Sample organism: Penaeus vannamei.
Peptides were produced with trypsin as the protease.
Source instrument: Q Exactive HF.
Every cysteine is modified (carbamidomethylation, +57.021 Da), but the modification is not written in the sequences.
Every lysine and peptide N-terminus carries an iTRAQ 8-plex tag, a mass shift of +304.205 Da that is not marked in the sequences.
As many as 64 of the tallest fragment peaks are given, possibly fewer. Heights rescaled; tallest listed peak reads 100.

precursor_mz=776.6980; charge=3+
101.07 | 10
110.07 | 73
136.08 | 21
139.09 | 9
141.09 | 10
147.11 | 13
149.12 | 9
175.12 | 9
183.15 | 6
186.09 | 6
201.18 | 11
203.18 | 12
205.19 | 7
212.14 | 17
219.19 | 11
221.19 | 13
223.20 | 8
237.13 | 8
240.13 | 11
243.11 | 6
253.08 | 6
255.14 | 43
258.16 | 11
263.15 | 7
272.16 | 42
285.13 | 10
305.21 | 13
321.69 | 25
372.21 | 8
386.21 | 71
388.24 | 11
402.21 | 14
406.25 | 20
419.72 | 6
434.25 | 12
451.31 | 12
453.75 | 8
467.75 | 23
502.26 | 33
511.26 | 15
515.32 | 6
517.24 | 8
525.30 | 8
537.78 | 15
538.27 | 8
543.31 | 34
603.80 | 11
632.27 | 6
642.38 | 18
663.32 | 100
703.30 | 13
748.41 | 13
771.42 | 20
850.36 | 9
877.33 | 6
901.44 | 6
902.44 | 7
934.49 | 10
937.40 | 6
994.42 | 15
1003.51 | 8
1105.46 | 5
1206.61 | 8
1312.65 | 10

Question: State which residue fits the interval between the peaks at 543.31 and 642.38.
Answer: The distance between the peaks is 99.07, which fits the residue mass of valine (V), 99.07.

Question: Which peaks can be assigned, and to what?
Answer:
m/z 101.07: Q immonium
m/z 110.07: H immonium
m/z 136.08: Y immonium
m/z 186.09: AN internal
m/z 237.13: y2-H2O
m/z 243.11: NQ internal
m/z 255.14: y2
m/z 263.15: b2-H2O(2+)
m/z 272.16: b2(2+)
m/z 285.13: FH internal
m/z 321.69: b3(2+)
m/z 386.21: b4(2+)
m/z 402.21: y3
m/z 406.25: b1
m/z 467.75: b5(2+)
m/z 502.26: b6-H2O(2+)
m/z 511.26: b6(2+)
m/z 515.32: a2
m/z 517.24: y4
m/z 525.30: b2-H2O
m/z 537.78: b7-H2O(2+)
m/z 543.31: b2
m/z 603.80: b8(2+)
m/z 632.27: y5
m/z 642.38: b3
m/z 703.30: y6
m/z 771.42: b4
m/z 850.36: y7
m/z 934.49: b5
m/z 937.40: y8
m/z 994.42: y9
m/z 1003.51: b6-H2O
m/z 1105.46: y10-NH3
m/z 1206.61: b8

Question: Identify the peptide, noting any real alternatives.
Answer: THVEYSANQGSFADDFHV
Confidence: confident, 99%

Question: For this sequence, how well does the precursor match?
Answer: The computed m/z is 776.6993; the error is therefore -1.7 ppm.

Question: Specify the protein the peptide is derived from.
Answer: Beta-1,3-glucan binding protein (C7M84_006199, A0A423TFV7), residues 249 to 266; the same sequence is also encoded elsewhere (other genes: 2).